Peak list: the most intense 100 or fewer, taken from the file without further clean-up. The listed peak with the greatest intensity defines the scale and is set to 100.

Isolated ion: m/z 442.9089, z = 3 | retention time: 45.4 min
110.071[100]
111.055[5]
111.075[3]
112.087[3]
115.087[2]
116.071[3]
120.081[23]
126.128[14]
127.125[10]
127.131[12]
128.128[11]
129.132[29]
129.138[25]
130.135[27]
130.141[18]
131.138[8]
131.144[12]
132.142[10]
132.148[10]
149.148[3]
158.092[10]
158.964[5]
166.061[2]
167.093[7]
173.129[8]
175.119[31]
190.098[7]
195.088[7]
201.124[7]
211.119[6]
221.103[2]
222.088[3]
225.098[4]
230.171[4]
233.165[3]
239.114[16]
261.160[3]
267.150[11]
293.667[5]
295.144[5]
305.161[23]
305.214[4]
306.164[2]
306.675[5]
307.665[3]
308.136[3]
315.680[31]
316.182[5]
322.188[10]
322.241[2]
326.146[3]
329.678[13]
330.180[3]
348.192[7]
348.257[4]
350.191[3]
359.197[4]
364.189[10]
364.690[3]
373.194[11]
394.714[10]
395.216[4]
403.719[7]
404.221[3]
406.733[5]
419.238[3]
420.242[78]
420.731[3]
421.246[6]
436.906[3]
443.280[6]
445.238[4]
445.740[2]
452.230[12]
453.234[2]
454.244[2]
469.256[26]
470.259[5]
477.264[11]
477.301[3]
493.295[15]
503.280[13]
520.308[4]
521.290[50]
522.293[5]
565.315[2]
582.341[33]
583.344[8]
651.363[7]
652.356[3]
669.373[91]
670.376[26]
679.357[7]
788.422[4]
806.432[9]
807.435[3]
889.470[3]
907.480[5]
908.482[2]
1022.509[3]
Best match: [TMTpro]-DTHSLFFR
Conf.: firm
Modified residues: a TMTpro tag on the N-terminus
Molecular formula: C55[13C]7H92N14[15N]2O16
Precursor mass error: -0.3 ppm
Share of listed intensity explained: 85%
Bonds covered: 7 of 7
Protein's organism: Mus musculus
Observed mass: 1325.705 Da
Ions assigned: 175.119: y1 +R, 322.188: y2 +F, 469.256: y3 +F, 582.341: y4 +L, 669.373: y5 +S, 806.432: y6 +H, 403.719: y6++, 907.480: y7 +T, 454.244: y7++, 420.242: b1 +[TMTpro]-D, 521.290: b2 +T, 329.678: b3++ +H, 373.194: b4++ +S, 158.092: y1-NH3, 305.161: y2-NH3, 452.230: y3-NH3, 565.315: y4-NH3, 651.363: y5-H2O, 788.422: y6-H2O, 394.714: y6-H2O++, 889.470: y7-H2O, 445.238: y7-H2O++, 364.189: b4-H2O++, 420.731: b5-H2O++, 493.295: a2, 436.906: p-H2O+++, 173.129: internal SL-CO, 201.124: internal SL, 211.119: internal TH-CO, 221.103: internal TH-H2O, 225.098: internal HS, 233.165: internal LF-CO, 239.114: internal TH, 261.160: internal LF, 267.150: internal FF-CO, 295.144: internal FF, 308.136: internal THS-H2O, 326.146: internal THS, 330.180: internal SLF-H2O, 348.192: internal SLF, 110.071: immonium H, 112.087: immonium R-NH3, 120.081: immonium F, 305.214: intact tag, 126.128: tag reporter, 127.125: tag reporter, 127.131: tag reporter, 128.128: tag reporter, 129.132: tag reporter, 129.138: tag reporter, 130.135: tag reporter, 130.141: tag reporter, 131.138: tag reporter, 131.144: tag reporter, 132.142: tag reporter, 132.148: tag reporter, 111.075: immonium H 13C, 306.164: y2-NH3 13C, 364.690: b4-H2O++ 13C, 395.216: y6-H2O++ 13C, 404.221: y6++ 13C, 421.246: b1 13C, 445.740: y7-H2O++ 13C, 453.234: y3-NH3 13C, 470.259: y3 13C, 522.293: b2 13C, 583.344: y4 13C, 670.376: y5 13C, 807.435: y6 13C, 908.482: y7 13C

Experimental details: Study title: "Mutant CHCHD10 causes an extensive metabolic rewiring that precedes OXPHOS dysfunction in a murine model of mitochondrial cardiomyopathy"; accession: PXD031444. Taxonomy: Mus musculus. Sample details: material: heart. Proteins were cut into peptides with trypsin. Fragmentation was carried out by HCD, with Orbitrap Fusion Lumos as the instrument.